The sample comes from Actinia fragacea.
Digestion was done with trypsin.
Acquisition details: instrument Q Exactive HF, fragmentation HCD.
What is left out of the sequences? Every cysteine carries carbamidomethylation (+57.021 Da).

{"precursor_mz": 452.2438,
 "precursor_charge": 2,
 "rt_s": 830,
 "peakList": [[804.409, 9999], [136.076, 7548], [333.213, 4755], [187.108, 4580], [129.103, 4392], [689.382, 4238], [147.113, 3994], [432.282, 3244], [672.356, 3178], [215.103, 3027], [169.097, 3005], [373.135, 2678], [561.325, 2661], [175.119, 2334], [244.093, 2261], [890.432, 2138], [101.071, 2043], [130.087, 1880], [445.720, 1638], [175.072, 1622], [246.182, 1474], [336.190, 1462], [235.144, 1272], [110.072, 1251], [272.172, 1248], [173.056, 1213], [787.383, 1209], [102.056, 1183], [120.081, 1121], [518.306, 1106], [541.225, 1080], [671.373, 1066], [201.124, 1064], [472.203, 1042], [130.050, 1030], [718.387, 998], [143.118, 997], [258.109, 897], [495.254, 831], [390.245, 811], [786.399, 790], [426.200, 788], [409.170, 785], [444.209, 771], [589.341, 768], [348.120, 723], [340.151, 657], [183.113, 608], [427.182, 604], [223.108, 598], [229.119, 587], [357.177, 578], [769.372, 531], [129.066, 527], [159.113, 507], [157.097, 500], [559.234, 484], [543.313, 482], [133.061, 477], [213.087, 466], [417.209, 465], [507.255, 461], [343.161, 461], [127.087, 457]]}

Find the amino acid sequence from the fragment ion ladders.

The neutral mass is 902.473 Da for the 2+ precursor at m/z 452.2438.

Here is the y series, read from the C-terminus and starting from water plus a proton (19.018):
y1 147.113: +128.095 = K
y2 246.182: +99.069 = V
y3 333.213: +87.031 = S
y4 432.282: +99.069 = V
y5 561.325: +129.043 = E
y6 689.382: +128.057 = Q
y7 804.409: +115.027 = D
How far from the last y ion to MH+? 99.07 = V

b series, reading in from the N-terminus, initial value a proton (1.007):
b2 215.103: +214.096 = maybe D + V; order not shown
b3 343.161: +128.058 = Q
b4 472.203: +129.042 = E

Answer: the peptide is VDQEVSVK, with calculated mass 902.471 Da.

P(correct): 99%
Matched peaks:
* 101.071 = immonium Q
* 102.056 = immonium E
* 129.103 = y1-18
* 130.087 = y1-17
* 147.113 = y1
* 187.108 = a2
* 201.124 = internal-EV-28
* 215.103 = b2
* 229.119 = internal-EV
* 244.093 = internal-DQ
* 246.182 = y2
* 258.109 = internal-QE
* 333.213 = y3
* 336.190 = y6-18^2+
* 343.161 = b3
* 357.177 = internal-QEV
* 373.135 = internal-DQE
* 432.282 = y4
* 444.209 = a4
* 472.203 = b4
* 543.313 = y5-18
* 561.325 = y5
* 671.373 = y6-18
* 672.356 = y6-17
* 689.382 = y6
* 786.399 = y7-18
* 787.383 = y7-17
* 804.409 = y7